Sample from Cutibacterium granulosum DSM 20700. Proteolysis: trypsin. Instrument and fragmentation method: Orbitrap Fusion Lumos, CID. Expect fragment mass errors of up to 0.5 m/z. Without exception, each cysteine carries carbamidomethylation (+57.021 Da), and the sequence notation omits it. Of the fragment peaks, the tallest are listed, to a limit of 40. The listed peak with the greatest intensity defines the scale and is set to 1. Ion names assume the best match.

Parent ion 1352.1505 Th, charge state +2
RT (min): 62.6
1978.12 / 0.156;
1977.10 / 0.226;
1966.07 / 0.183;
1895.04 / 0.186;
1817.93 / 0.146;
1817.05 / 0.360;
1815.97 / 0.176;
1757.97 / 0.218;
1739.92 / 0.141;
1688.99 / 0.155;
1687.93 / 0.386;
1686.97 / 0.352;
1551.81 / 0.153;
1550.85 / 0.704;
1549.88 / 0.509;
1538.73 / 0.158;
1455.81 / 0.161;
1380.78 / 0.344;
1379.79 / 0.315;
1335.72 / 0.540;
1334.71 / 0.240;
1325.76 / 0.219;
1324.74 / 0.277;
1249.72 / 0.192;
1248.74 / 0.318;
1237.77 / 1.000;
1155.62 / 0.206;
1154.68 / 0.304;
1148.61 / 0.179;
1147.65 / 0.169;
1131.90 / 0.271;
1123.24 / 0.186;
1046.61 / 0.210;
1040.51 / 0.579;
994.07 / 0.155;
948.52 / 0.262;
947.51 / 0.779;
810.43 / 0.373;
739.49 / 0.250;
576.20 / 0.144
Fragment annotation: 576.20 -> y5, 739.49 -> y6, 810.43 -> y7, 947.51 -> y8, 948.52 -> y8 isotope, 1046.61 -> y9, 1131.90 -> y20²⁺, 1147.65 -> y10, 1154.68 -> b10, 1155.62 -> b10 isotope, 1248.74 -> y11, 1249.72 -> y11 isotope, 1324.74 -> b12, 1325.76 -> b12 isotope, 1379.79 -> y12, 1455.81 -> b13, 1549.88 -> y14, 1686.97 -> y15, 1687.93 -> y15 isotope, 1739.92 -> b16-NH3, 1815.97 -> y16
ID: VLNDEFGIEHGIMTTVHAYTGDQR, 99%
Elemental formula: C117H179N33O39S; Calculated mass: 2702.2759 Da; Share of listed intensity explained: 51%; Bond coverage: 12 of 23; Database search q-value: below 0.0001; From protein: Glyceraldehyde-3-phosphate dehydrogenase (H641_06730, U1EWK7); Species: Cutibacterium granulosum; Measured neutral mass: 2702.286 Da; Order taken from the database: V1-D4, E5-I8, G11-I12, T20-R24